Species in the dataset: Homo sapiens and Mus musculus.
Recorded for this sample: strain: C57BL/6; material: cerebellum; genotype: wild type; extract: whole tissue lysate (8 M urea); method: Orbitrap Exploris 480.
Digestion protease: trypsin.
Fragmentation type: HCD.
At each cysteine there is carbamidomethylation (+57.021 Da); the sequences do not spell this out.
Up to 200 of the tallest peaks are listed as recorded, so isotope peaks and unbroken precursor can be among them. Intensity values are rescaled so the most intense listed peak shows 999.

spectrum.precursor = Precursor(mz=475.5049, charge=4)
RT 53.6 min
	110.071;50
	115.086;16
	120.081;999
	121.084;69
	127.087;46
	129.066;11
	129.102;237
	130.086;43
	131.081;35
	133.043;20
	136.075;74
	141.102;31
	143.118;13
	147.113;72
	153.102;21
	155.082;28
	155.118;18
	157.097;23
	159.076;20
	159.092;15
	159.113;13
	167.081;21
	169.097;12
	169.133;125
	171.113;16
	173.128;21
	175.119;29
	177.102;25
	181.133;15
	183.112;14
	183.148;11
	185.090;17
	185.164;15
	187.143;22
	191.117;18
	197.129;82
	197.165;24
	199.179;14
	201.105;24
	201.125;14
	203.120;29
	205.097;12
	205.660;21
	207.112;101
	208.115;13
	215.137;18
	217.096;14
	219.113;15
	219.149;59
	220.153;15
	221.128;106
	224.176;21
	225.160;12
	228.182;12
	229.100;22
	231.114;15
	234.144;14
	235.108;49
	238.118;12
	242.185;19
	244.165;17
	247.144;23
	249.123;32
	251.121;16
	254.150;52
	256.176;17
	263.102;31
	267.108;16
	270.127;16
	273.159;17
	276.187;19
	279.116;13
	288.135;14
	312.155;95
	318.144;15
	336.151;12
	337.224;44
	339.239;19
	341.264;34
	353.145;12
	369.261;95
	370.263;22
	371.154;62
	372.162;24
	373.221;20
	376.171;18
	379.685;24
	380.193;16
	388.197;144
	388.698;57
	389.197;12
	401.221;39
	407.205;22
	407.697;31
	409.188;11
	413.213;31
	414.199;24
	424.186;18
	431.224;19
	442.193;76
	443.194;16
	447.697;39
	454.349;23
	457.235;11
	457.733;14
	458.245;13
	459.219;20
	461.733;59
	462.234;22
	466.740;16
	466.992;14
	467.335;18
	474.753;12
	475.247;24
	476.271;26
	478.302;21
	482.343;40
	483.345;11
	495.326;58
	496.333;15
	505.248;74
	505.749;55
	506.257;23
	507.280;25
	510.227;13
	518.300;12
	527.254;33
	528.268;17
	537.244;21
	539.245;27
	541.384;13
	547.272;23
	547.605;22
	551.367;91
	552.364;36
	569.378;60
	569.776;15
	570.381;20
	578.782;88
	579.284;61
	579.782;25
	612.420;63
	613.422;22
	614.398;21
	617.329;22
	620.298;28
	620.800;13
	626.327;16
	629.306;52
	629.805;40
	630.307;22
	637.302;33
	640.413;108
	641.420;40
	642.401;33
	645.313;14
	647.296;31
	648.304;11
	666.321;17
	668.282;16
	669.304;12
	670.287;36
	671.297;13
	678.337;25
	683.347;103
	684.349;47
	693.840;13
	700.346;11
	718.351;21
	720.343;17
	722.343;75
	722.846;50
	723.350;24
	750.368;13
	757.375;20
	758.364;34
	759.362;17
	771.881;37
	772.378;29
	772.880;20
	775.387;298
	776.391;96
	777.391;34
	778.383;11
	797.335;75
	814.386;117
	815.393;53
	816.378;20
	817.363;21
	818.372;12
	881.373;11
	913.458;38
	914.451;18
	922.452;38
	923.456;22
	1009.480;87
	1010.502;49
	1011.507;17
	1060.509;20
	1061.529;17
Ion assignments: 147.113 is y1; 234.144 is y2; 518.300 is y4; 678.337 is y5; 775.387 is y6; 388.197 is y6 2+; 922.452 is y7; 461.733 is y7 2+; 1009.480 is y8; 505.248 is y8 2+; 578.782 is y9 2+; 629.306 is y10 2+; 242.185 is b2; 339.239 is b3; 495.326 is b5; 642.401 is b6; 129.102 is y1-H2O; 130.086 is y1-NH3; 757.375 is y6-H2O; 758.364 is y6-NH3; 379.685 is y6-NH3 2+; 569.776 is y9-H2O 2+; 620.298 is y10-H2O 2+; 693.840 is y11-H2O 2+; 722.343 is y12-H2O 2+; 771.881 is y13-H2O 2+; 224.176 is b2-H2O; 225.160 is b2-NH3; 478.302 is b5-NH3; 467.335 is a5; 614.398 is a6; 157.097 is VG internal; 169.133 is PV-CO internal; 177.102 is GF-CO internal; 197.129 is PV internal; 205.097 is GF internal; 207.112 is FS-CO internal; 217.096 is FS-H2O internal; 221.128 is FT-CO internal; 231.114 is FT-H2O internal; 235.108 is FS internal; 249.123 is FT internal; 254.150 is PVG internal; 401.221 is PVGF internal; 120.081 is imm. F; 133.043 is imm. C(cam); 121.084 is imm. F isotope; 208.115 is FS-CO internal isotope; 388.698 is y6 2+ isotope; 389.197 is y6 2+ 2nd isotope; 462.234 is y7 2+ isotope; 496.333 is b5 isotope; 505.749 is y8 2+ isotope; 579.284 is y9 2+ isotope; 579.782 is y9 2+ 2nd isotope; 620.800 is y10-H2O 2+ isotope; 629.805 is y10 2+ isotope; 630.307 is y10 2+ 2nd isotope; 722.846 is y12-H2O 2+ isotope; 723.350 is y12-H2O 2+ 2nd isotope; 759.362 is y6-NH3 isotope; 772.378 is y13-H2O 2+ isotope; 772.880 is y13-H2O 2+ 2nd isotope; 776.391 is y6 isotope; 777.391 is y6 2nd isotope; 923.456 is y7 isotope
Best match: KLPVGFTFSFPCRQSK - confident
Chemical formula: C88H135N23O22S; Monoisotopic mass: 1897.9873 Da; Mass error: +1.7 ppm; Matched intensity: 53%; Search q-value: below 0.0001; From protein: Hexokinase-1 (Hk1, P17710); Position in protein: 203-218; Species: Mus musculus; Measured neutral mass: 1897.990 Da